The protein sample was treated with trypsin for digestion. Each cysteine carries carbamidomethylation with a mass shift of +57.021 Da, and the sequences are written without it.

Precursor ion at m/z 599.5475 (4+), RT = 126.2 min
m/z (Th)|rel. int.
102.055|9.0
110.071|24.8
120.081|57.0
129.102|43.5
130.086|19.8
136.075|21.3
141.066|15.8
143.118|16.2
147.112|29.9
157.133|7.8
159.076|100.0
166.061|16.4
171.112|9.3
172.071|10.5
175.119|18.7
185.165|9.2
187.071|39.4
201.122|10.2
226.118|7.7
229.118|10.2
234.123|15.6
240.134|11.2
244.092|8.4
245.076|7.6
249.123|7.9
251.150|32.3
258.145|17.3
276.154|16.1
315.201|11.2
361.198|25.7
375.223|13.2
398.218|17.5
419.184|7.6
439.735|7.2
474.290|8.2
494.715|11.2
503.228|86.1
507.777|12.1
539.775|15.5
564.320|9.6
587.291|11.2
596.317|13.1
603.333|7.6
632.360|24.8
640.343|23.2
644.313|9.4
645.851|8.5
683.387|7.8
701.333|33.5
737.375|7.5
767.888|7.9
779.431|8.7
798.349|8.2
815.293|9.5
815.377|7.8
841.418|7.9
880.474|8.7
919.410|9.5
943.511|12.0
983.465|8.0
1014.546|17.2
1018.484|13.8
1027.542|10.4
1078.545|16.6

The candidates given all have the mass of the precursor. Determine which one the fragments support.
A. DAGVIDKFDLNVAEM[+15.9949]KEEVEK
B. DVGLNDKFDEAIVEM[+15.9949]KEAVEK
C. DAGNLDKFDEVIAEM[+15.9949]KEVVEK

C

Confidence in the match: high
Ions assigned:
a(2)	159.08
F immonium	120.08
y(1)-H2O	129.10
b(2)	187.07
y(1)	147.11
y(1)-NH3	130.09
y(2)-H2O	258.15
y(9)-CH4SO	1014.55
y(9)	1078.55
y(2)	276.15
y(9)++	539.78
y(3)	375.22
y(10)++	596.32
y(9)-CH4SO++	507.78
y(8)-CH4SO	943.51
y(10)-CH4SO++	564.32
E immonium	102.06
y(11)++	645.85
b(3)	244.09
y(4)	474.29
y(13)++	767.89
y(14)++	841.42
y(5)	603.33
y(7)++	439.74